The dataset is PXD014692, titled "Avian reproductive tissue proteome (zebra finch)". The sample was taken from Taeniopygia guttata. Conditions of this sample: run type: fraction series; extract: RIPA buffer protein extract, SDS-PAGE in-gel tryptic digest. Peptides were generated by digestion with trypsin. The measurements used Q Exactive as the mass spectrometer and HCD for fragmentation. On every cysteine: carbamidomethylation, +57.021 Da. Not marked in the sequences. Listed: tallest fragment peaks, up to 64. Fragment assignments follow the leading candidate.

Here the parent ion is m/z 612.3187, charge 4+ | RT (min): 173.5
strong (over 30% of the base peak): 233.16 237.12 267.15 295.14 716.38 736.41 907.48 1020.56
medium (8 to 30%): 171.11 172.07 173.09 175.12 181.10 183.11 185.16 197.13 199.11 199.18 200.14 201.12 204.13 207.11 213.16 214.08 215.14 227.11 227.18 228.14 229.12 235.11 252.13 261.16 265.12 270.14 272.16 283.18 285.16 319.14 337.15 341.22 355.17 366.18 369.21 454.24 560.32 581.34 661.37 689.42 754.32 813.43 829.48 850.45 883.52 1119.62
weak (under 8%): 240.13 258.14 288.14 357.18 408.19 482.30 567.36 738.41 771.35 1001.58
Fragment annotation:
736.41	y7+
850.45	y8+
907.48	y9+
454.24	y9++
1020.56	y10+
1119.62	y11+
560.32	y11++
738.41	y15++
295.14	b2+
366.18	b3+
771.35	b7+
754.32	b7-NH3+
267.15	a2+
252.13	int(PTA-H2O)
270.14	int(PTA)
272.16	int(TAV)
285.16	int(GNL)
319.14	int(FGN)
357.18	int(SPTA)
369.21	int(PTAV)
482.30	int(PTAVL)
Best match: FFASFGNLSSPTAVLGNPKVQAHG
Posterior probability: 0.90
Competing matches: none
PTMs: none; Monoisotopic mass: 2445.2441 Da; Precursor mass error: +0.7 ppm; Matched intensity: 43%; Backbone bonds with an ion: 9 of 23; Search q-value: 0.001; Precursor neutral mass: 2445.246 Da